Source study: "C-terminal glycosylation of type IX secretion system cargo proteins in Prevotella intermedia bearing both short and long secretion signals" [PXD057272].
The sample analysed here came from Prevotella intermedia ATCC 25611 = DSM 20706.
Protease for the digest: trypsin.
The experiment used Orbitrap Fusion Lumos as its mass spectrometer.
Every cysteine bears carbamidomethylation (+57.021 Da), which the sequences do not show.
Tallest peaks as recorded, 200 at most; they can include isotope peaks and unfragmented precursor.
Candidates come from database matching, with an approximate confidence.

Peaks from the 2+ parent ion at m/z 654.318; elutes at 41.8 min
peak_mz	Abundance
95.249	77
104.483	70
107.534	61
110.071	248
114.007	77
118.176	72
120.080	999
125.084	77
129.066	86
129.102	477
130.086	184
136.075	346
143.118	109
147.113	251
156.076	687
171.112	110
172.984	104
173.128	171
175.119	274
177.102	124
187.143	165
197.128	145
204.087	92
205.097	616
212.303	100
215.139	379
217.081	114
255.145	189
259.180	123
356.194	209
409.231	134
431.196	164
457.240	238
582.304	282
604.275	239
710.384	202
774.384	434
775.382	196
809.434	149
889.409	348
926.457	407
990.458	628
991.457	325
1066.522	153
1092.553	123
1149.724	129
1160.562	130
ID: FGITDGLM[Oxidation]TTVH, confident, 99%
PTMs: oxidation on M8 | Bond coverage: 10 of 11 | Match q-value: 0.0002 | Precursor neutral mass: 1306.621 Da | Residues whose order the peaks leave open: G6-L7
Fragment ions:
* 110.07 = imm. H
* 120.08 = imm. F
* 143.12 = GI-CO internal
* 156.08 = y1
* 171.11 = GI internal
* 177.10 = a2
* 187.14 = IT-CO internal
* 197.13 = IT-H2O internal
* 205.10 = b2
* 215.14 = IT internal
* 217.08 = TD internal
* 255.15 = y2
* 356.19 = y3
* 457.24 = y4
* 604.28 = y5
* 710.38 = y7-CH4SO
* 774.38 = y7
* 775.38 = y7+i
* 889.41 = y8
* 926.46 = y9-CH4SO
* 990.46 = y9
* 991.46 = y9+i
* 1160.56 = y11